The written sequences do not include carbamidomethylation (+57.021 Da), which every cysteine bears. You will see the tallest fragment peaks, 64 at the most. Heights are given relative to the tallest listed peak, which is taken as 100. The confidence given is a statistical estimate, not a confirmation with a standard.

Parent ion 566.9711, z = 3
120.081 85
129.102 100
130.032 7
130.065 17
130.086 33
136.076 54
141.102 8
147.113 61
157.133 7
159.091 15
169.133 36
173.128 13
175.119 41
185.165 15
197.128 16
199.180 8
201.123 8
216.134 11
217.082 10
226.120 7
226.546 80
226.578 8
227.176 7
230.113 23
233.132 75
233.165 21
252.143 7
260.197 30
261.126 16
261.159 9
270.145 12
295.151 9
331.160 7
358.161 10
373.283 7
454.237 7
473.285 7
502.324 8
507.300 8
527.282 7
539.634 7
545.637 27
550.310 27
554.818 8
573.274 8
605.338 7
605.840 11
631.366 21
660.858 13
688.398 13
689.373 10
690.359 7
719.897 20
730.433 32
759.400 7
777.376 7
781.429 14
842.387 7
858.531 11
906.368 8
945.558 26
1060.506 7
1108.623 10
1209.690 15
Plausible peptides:
  M[+15.9949]LTQTYSKVEEILK | confident, 99%
Elemental formula: C75H127N17O25S
Share of listed intensity explained: 50%
Observed mass: 1697.891 Da
Order not shown by the fragments: M1-L2, T3-Q4
Assignments:
- y1, 147.113
- y2, 260.197
- y3, 373.283
- y4, 502.324
- y5, 631.366
- y6, 730.433
- y7, 858.531
- y8, 945.558
- y8(2+), 473.285
- y9, 1108.623
- y9(2+), 554.818
- y10(2+), 605.338
- y12(2+), 719.897
- b2, 261.126
- y1-H2O, 129.102
- y1-NH3, 130.086
- y11-NH3(2+), 660.858
- b2-CH4SO, 197.128
- b5-CH4SO, 527.282
- b5-H2O, 573.274
- b7-CH4SO, 777.376
- a2, 233.132
- p-CH4SO(3+), 545.637
- internal TQT, 331.160
- internal VEE, 358.161
- immonium Y, 136.076

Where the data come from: The sample was taken from Fervidobacterium pennivorans DSM 9078. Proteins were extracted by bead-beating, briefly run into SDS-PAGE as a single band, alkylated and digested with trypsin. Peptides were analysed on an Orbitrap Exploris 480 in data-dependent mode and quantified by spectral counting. Experimental condition: strain: DSM 9078; genome: CP003260. Digestion was done with trypsin. Acquired on Orbitrap Exploris 480.